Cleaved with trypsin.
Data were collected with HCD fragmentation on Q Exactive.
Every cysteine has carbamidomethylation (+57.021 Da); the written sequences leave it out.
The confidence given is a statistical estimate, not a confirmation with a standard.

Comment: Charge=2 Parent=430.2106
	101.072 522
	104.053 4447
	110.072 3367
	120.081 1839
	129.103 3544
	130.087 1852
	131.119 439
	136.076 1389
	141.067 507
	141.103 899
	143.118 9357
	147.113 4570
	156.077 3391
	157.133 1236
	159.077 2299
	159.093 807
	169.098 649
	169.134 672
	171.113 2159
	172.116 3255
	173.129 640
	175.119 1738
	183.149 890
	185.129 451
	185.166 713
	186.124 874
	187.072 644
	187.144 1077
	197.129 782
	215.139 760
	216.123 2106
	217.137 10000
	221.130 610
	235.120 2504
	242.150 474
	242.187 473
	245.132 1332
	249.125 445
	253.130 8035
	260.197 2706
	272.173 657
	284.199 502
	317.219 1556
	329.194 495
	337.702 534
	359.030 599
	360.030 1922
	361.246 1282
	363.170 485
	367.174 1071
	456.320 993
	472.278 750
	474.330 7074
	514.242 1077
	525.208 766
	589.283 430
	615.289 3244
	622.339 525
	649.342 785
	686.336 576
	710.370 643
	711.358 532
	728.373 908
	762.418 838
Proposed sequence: MLTFNPH (prob. 99%)
Mods: none
Monoisotopic mass: 858.4058 Da
Error: +1.0 ppm
Explained intensity: 38%
Cleavages seen: 6 of 6
Observed mass: 858.407 Da
Peptide ends: one end was not made by the enzyme
Annotation: {"104.053": "M immonium", "110.072": "H immonium", "120.081": "F immonium", "156.077": "y1", "217.137": "a2", "235.120": "y2-H2O", "245.132": "b2", "253.130": "y2", "363.170": "internal TFN", "367.174": "y3", "514.242": "y4", "589.283": "b5-H2O", "615.289": "y5", "686.336": "b6-H2O", "710.370": "y6-H2O", "728.373": "y6"}